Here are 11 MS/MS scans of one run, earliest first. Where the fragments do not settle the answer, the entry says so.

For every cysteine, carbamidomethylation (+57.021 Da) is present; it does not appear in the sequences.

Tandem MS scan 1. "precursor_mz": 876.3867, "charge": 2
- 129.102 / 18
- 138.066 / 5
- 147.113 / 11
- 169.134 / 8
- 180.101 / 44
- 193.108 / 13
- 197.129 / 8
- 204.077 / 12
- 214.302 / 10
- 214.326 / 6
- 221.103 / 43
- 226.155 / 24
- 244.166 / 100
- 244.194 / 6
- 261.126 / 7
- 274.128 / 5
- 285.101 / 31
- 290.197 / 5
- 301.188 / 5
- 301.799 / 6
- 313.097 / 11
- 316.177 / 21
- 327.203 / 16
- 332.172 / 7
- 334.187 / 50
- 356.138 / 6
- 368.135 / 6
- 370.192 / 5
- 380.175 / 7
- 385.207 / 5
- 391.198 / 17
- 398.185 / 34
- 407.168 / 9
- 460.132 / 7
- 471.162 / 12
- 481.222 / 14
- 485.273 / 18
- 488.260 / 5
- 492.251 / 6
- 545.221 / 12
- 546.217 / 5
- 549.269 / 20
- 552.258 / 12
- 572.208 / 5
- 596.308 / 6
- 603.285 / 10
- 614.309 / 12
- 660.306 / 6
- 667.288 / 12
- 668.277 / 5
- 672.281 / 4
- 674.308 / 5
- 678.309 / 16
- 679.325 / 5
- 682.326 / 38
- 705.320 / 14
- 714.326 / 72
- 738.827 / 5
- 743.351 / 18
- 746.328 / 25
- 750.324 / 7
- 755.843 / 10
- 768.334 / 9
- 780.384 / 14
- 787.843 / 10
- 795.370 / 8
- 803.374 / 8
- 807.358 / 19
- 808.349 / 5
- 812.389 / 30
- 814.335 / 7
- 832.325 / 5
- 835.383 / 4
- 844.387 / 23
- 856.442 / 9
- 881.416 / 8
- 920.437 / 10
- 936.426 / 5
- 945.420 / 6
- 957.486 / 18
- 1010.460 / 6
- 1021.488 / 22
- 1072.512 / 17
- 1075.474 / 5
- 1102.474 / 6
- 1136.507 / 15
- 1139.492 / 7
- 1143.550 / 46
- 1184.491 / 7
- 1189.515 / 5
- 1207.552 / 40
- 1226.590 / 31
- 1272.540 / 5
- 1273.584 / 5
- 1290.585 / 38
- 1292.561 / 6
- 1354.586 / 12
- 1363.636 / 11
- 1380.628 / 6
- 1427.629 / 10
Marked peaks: y1 = 147.113, y2 = 244.166, y3 = 391.198, y4 = 492.251, y5 = 549.269, y6 = 678.309, y7 = 807.358, y8 = 920.437, y9 = 1021.488, y10 = 1136.507, y11 = 1207.552, b4 = 545.221, b7 = 832.325, b8 = 945.420, y1-18 = 129.102, y2-18 = 226.155, y3-64 = 327.203, y5-64 = 485.273, y6-18 = 660.306, y8-64 = 856.442, y9-64 = 957.486, y10-64 = 1072.512, y11-64 = 1143.550, b7-18 = 814.335, b12-18^2+ = 672.281, precursor-64^2+ = 844.387
Call: LMHM(+31.99)ADTIEEGTM(+15.99)PK - 0.60 or LM(+31.99)HMADTIEEGTM(+15.99)PK - 0.25
Measured neutral mass: 1750.759 Da

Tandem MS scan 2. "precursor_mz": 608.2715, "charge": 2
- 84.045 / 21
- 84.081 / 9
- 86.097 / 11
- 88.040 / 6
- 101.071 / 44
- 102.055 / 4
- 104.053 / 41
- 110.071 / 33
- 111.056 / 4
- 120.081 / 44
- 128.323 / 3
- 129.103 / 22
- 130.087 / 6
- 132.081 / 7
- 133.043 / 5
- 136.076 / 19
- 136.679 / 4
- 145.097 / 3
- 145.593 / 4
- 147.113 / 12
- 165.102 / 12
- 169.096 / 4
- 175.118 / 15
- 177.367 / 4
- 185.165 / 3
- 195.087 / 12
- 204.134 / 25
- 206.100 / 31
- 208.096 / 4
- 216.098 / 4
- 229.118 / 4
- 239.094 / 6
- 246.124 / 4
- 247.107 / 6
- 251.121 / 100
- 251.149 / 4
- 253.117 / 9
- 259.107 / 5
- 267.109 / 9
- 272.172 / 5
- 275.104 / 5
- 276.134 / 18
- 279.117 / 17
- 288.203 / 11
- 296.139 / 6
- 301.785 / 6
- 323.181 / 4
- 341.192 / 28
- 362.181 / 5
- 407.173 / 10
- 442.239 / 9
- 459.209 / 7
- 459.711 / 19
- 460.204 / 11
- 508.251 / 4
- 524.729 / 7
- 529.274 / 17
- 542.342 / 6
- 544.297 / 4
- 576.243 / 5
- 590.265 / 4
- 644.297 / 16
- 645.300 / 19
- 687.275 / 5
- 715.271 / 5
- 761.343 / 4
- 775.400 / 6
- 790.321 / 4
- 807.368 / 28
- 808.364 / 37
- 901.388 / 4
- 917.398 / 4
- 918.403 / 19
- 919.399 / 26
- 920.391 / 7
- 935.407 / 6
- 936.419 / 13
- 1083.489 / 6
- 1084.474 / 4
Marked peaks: y1 = 147.113, y5 = 645.300, y6 = 808.364, y7 = 936.419, b2 = 279.117, b3 = 407.173, y1-18 = 129.103, y1-17 = 130.087, y7-18 = 918.403, y7-17 = 919.399, y7-18^2+ = 459.711, y7-17^2+ = 460.204, a2 = 251.121, imm Q-17 = 84.045, imm K-17 = 84.081, imm D = 88.040, imm Q = 101.071, imm M = 104.053, imm H = 110.071, imm F = 120.081, imm Y = 136.076
Call: FMQYDHVM(+15.99)K as its M+1 isotope - 0.95
Mods: oxidation on M8 | Chemical formula: C54H79N13O15S2 | Measured neutral mass: 1214.528 Da (M+1 peak)

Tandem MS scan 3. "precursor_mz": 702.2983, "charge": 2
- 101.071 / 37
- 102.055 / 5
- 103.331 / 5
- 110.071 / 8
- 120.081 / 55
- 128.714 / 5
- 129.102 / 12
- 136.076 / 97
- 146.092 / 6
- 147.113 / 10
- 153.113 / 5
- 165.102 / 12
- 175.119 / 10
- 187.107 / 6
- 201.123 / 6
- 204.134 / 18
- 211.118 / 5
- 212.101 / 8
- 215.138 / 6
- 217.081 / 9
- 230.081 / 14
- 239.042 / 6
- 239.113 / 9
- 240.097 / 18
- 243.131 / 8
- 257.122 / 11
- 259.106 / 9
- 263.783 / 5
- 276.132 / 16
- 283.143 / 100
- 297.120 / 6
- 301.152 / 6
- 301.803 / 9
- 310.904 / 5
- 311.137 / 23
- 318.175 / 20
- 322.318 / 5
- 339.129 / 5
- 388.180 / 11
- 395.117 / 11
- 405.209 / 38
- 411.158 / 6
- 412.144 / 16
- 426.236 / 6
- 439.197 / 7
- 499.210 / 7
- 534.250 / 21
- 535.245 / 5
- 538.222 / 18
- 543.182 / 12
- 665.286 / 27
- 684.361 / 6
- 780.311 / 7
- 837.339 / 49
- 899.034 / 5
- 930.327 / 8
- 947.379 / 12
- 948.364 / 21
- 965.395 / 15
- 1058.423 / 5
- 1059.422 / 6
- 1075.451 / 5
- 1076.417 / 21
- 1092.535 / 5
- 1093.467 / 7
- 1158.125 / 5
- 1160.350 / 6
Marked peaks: y1 = 147.113, y2 = 204.134, y3 = 318.175, y4 = 405.209, y5 = 534.250, y6 = 665.286, y7 = 780.311, y8 = 837.339, y9 = 965.395, y10 = 1093.467, b2 = 311.137, b3 = 439.197, y1-18 = 129.102, y2-17 = 187.107, y3-17 = 301.152, y4-17 = 388.180, y9-18 = 947.379, y9-17 = 948.364, y10-18 = 1075.451, y10-17 = 1076.417, y10-18^2+ = 538.222, a2 = 283.143, internal ES = 217.081, internal QQ = 257.122, internal FQ = 276.132, imm Q = 101.071, imm E = 102.055, imm F = 120.081, imm Y = 136.076
Call: YFQQGDMESNGK - 0.99
Mods: none | Chemical formula: C59H86N16O22S | Measured neutral mass: 1402.582 Da

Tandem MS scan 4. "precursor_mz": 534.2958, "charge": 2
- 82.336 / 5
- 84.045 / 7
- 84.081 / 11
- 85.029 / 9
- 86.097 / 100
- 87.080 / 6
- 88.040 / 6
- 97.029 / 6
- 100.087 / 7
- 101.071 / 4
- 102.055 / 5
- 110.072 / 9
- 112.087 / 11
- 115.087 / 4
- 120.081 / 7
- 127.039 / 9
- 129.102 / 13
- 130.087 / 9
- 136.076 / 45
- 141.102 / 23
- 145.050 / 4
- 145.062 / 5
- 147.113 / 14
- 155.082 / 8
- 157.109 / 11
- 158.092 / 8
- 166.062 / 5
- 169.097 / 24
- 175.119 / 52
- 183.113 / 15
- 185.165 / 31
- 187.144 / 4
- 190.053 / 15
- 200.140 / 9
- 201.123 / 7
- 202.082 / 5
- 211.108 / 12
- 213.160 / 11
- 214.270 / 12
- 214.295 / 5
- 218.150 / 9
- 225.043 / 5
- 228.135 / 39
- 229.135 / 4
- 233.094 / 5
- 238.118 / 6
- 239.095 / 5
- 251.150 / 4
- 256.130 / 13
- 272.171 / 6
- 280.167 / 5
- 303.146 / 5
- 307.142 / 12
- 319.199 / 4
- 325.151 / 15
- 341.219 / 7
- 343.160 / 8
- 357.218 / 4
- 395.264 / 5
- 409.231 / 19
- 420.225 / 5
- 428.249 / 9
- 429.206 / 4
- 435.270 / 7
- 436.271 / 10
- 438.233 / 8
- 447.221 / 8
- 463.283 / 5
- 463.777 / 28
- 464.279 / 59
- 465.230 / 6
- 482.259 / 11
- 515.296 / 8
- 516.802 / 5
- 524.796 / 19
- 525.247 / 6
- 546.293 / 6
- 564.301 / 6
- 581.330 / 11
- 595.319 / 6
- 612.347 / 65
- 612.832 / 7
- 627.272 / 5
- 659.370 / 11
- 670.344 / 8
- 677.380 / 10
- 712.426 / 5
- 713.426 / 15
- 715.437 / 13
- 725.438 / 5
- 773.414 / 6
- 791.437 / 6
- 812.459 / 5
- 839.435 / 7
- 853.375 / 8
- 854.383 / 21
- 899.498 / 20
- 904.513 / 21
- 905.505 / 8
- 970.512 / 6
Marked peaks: y1 = 175.119, y5 = 515.296, y6 = 612.347, y7 = 725.438, y8 = 812.459, y9 = 899.498, b2 = 169.097, b3 = 256.130, b4 = 343.160, y1-18 = 157.109, y1-17 = 158.092, y6-17 = 595.319, b3-18 = 238.118, b4-18 = 325.151, b5-18 = 438.233, a2 = 141.102, a3 = 228.135, imm L/I = 86.097, imm R-17 = 112.087
Call: PASSLPPGSVR - 0.99
Mods: none | Chemical formula: C46H78N14O15 | Source protein: Ensconsin (Map7, O88735) | Measured neutral mass: 1066.577 Da

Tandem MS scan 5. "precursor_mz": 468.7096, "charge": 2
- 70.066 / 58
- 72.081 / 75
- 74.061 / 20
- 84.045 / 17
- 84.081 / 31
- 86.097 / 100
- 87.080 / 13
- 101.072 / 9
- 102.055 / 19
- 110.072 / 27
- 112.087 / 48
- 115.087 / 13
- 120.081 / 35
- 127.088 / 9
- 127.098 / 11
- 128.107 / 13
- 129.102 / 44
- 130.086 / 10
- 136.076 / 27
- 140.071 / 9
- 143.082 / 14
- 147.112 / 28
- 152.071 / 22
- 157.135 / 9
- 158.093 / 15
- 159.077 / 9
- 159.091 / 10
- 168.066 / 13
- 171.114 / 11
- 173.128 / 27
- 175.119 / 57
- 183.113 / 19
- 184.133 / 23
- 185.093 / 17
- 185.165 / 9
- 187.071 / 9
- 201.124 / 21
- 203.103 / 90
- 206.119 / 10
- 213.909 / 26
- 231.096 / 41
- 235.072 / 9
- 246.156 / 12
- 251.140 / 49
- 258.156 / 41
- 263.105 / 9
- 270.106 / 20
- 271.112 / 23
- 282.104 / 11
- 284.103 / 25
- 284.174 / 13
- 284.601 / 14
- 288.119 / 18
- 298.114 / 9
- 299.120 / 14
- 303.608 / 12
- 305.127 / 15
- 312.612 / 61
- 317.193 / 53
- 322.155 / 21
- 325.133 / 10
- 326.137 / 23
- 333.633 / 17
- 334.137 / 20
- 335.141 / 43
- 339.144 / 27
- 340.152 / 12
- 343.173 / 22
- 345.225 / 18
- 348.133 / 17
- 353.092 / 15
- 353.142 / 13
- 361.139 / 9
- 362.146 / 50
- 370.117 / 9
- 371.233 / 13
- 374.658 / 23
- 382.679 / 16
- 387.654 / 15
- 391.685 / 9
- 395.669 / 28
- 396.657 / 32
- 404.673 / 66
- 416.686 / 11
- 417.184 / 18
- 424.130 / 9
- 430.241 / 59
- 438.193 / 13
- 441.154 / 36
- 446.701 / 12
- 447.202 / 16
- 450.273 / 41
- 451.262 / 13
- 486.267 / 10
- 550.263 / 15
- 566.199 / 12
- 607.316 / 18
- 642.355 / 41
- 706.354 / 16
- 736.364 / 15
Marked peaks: nothing assigned
Call: unidentified
Measured neutral mass: 935.405 Da

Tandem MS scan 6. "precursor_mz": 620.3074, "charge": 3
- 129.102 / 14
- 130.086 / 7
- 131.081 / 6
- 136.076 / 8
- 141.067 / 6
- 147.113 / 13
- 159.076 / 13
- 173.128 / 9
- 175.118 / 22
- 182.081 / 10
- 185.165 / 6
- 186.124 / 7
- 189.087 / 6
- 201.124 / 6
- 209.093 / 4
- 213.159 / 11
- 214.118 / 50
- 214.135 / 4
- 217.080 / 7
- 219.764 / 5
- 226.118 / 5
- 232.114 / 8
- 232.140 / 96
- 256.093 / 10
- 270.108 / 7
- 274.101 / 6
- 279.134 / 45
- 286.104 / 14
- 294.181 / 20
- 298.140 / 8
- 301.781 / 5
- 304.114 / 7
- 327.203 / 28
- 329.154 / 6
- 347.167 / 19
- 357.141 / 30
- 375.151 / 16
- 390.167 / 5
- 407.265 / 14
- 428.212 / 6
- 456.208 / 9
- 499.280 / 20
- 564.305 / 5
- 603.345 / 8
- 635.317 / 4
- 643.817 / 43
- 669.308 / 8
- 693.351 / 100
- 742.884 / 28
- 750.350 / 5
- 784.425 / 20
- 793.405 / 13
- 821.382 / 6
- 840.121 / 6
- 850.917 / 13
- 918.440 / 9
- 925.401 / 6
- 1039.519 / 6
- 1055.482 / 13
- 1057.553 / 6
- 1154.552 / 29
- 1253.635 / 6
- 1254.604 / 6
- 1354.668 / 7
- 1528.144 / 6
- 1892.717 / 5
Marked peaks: y1 = 175.118, y2 = 232.140, y3 = 347.167, y7 = 784.425, y9^2+ = 499.280, y11^2+ = 643.817, y12^2+ = 693.351, y13^2+ = 742.884, y14^2+ = 793.405, y15^2+ = 850.917, b2 = 159.076, b3 = 274.101, b4 = 375.151, y3-18 = 329.154, b2-18 = 141.067, b3-18 = 256.093, b4-18 = 357.141, b5-18 = 456.208, a2 = 131.081, internal TV-28 = 173.128, internal VL-28 = 185.165, internal DT-28 = 189.087, internal TV = 201.124, internal VL = 213.159, internal DT = 217.080, internal PQ = 226.118, internal SDT-18 = 286.104, internal SDT = 304.114
Call: ASDTVVCEGRPQVLN(+0.98)GR - 0.99
Mods: deamidation on N15 | Chemical formula: C75H127N25O28S | Measured neutral mass: 1857.900 Da

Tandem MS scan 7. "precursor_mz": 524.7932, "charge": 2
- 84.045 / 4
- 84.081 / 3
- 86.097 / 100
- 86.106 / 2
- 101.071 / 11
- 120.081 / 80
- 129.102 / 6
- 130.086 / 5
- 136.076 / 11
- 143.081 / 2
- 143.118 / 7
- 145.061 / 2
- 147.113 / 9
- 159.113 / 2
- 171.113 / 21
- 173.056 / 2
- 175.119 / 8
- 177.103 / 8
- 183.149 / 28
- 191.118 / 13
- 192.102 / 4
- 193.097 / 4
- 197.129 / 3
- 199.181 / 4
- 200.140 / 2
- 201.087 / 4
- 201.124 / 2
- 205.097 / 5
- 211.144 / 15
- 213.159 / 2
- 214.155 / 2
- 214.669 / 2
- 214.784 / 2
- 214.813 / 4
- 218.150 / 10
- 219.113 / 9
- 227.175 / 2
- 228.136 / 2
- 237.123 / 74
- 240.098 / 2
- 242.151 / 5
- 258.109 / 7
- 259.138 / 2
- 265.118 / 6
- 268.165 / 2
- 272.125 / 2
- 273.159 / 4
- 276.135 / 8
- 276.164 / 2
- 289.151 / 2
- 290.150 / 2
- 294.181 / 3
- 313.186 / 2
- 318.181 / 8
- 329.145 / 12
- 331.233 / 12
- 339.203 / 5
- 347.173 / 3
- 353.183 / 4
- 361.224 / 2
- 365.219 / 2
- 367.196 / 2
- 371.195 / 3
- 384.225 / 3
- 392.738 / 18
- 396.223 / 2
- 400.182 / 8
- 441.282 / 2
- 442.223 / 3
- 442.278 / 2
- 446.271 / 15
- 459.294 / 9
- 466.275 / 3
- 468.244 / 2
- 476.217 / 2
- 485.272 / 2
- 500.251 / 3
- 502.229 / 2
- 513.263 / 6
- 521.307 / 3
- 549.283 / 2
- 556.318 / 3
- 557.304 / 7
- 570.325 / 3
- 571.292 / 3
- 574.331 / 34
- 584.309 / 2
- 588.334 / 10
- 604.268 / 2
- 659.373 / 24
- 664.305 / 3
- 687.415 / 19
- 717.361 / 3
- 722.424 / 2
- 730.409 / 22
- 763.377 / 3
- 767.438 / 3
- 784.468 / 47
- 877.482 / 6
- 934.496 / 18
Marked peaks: y1 = 175.119, y2 = 276.164, y4 = 446.271, y5 = 574.331, y6 = 687.415, y7 = 784.468, y7^2+ = 392.738, b2 = 265.118, y2-17 = 259.138, y5-18 = 556.318, y5-17 = 557.304, y7-17 = 767.438, y7-17^2+ = 384.225, a2 = 237.123, internal PL-28 = 183.149, internal PL = 211.144, internal LQ-28 = 214.155, internal LQ = 242.151, internal PLQ = 339.203, internal PLQG = 396.223, imm Q-17 = 84.045, imm L/I = 86.097, imm Q = 101.071, imm Y = 136.076
Call: TYPLQGLTR - 0.95
Mods: none | Chemical formula: C47H77N13O14 | Measured neutral mass: 1047.572 Da
Likely interfering peptide: IGFAAEQLAK [z=2] - y1 = 147.113, b2 = 171.113, y2 = 218.150, b3 = 318.181, y3 = 331.233, y4 = 459.294, y5 = 588.334, y6 = 659.373, b7 = 717.361, y7 = 730.409, y8 = 877.482, y9 = 934.496

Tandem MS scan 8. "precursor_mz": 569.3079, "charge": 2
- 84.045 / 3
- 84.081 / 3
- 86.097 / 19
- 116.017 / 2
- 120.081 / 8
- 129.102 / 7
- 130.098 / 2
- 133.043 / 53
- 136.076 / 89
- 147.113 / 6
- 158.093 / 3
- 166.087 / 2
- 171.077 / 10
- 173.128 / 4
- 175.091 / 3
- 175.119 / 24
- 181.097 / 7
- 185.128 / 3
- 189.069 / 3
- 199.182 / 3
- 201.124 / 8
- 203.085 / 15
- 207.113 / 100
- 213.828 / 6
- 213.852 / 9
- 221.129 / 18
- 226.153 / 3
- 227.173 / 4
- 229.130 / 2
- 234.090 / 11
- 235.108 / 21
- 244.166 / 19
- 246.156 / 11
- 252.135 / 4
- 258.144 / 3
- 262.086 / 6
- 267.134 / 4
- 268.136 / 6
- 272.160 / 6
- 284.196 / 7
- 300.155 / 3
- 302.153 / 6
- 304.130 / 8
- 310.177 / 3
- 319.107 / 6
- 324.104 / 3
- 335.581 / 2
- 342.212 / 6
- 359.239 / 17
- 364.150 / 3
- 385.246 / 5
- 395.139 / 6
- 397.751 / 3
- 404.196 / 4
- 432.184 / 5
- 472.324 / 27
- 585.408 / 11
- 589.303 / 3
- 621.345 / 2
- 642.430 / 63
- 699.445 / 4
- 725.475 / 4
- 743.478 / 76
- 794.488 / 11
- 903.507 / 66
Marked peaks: y1 = 175.119, y2 = 246.156, y3 = 359.239, y4 = 472.324, y5 = 585.408, y6 = 642.430, y7 = 743.478, y8 = 903.507, b2 = 235.108, b3 = 395.139, y1-17 = 158.093, y2-17 = 229.130, y3-17 = 342.212, a2 = 207.113, internal LA = 185.128, internal LL-28 = 199.182, internal LL = 227.173, internal CT-28 = 234.090, internal CT = 262.086, internal TGL = 272.160, internal GLL = 284.196, internal CTG = 319.107, internal TGLL = 385.246, imm L/I = 86.097, imm C(cam) = 133.043, imm Y = 136.076
Call: AYCTGLLLAR - 0.99
Mods: only the fixed ones | Chemical formula: C50H84N14O14S | Measured neutral mass: 1136.601 Da

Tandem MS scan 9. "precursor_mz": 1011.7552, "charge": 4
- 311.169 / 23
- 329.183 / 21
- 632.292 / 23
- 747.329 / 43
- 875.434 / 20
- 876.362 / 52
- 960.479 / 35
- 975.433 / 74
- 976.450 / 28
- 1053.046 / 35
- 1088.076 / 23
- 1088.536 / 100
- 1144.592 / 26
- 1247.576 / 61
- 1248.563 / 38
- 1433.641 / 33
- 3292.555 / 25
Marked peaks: y5 = 632.292, y6 = 747.329, y7 = 876.362, y8 = 975.433, y9 = 1088.536, y12 = 1433.641, b15^2+ = 960.479, b18^2+ = 1088.076, b19^2+ = 1144.592
Call: KKWIHCFEGVTCIIFIAALSAYDMVLVEDDEVNR as its M+2 isotope - 0.90
Mods: only the fixed ones | Chemical formula: C182H281N45O53S3 | Measured neutral mass: 4042.992 Da (M+2 peak)

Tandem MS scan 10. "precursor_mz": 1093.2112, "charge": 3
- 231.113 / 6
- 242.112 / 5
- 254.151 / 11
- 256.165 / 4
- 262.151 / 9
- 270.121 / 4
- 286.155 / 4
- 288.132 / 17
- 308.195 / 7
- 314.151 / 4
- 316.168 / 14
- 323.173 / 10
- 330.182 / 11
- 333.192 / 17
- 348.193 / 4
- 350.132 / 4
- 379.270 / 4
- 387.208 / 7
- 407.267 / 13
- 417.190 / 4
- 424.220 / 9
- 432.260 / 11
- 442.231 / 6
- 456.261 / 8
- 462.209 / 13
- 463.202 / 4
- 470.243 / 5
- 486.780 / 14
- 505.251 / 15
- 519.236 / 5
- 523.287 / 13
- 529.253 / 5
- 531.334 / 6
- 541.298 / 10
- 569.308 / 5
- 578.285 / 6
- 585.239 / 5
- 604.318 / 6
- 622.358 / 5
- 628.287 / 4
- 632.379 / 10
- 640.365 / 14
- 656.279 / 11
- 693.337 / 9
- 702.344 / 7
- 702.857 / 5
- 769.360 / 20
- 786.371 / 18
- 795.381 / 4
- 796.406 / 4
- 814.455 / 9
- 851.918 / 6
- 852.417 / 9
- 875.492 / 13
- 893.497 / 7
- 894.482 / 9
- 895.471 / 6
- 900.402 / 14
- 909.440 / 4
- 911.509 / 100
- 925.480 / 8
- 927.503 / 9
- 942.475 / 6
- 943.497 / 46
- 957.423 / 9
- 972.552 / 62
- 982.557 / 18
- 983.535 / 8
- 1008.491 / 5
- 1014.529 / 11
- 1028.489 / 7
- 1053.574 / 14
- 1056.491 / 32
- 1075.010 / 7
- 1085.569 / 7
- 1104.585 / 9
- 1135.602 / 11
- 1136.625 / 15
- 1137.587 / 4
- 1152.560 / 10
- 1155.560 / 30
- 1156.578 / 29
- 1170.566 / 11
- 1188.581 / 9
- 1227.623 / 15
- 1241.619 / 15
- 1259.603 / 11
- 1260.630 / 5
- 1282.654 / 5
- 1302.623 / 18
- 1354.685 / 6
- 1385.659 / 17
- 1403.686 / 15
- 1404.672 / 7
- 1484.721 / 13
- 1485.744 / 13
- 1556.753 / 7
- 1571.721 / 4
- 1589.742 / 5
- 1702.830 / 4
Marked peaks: y2 = 262.151, y4 = 505.251, y5 = 604.318, y7 = 814.455, y8 = 911.509, y8^2+ = 456.261, y10 = 1053.574, b5 = 585.239, b6 = 656.279, b7 = 769.360, b8 = 900.402, b9 = 957.423, b10 = 1056.491, y8-18 = 893.497, y8-17 = 894.482, y17-17^2+ = 942.475, a6 = 628.287, internal ALA = 256.165, internal PPL = 308.195, internal AIM = 316.168, internal PPLV = 407.267
Call: FGENHAIMGVAFTWVM(+15.99)ALACAAPPLVGWSR as its M+2 isotope - 0.80 or FGENHAIMGVAFTW(+15.99)VMALACAAPPLVGWSR as its M+2 isotope - 0.05
Source protein: Rhodopsin (RHO, P02699) | Measured neutral mass: 3276.612 Da (M+2 peak)

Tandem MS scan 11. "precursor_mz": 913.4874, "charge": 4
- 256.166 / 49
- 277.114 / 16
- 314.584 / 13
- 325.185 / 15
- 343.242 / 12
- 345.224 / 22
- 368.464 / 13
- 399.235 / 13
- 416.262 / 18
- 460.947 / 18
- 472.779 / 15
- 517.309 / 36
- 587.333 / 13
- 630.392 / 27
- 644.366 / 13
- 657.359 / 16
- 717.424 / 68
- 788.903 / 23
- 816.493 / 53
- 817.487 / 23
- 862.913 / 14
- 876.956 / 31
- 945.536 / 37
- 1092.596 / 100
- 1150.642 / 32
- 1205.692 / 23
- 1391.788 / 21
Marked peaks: y3 = 345.224, y4 = 416.262, y5 = 517.309, y6 = 630.392, y7 = 717.424, y8 = 816.493, y9 = 945.536, y10 = 1092.596, y11 = 1205.692, b3 = 256.166, y4-17 = 399.235
Call: AALLNYYSSLM(+15.99)NSMGVVTLLVWLFEVSITAGLR as its M+3 isotope - 0.45 or AALLNYYSSLMNSM(+15.99)GVVTLLVWLFEVSITAGLR as its M+3 isotope - 0.40
Source protein: Peripherin-2 (Prph2, P15499) | Measured neutral mass: 3649.920 Da (M+3 peak)

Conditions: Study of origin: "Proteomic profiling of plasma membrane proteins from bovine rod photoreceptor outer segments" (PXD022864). The study covers Bos taurus and Mus musculus. Proteins digested with trypsin/LysC on paramagnetic beads; retinal sections dissolved in SDS/Tris; C18 trap and HSS T3 column, 90 min gradient; Q Exactive HF DDA, positive mode. Conditions of this sample: material: retina serial section; section number: 5. The peptides result from digestion with trypsin. Data were collected with HCD fragmentation on Q Exactive HF.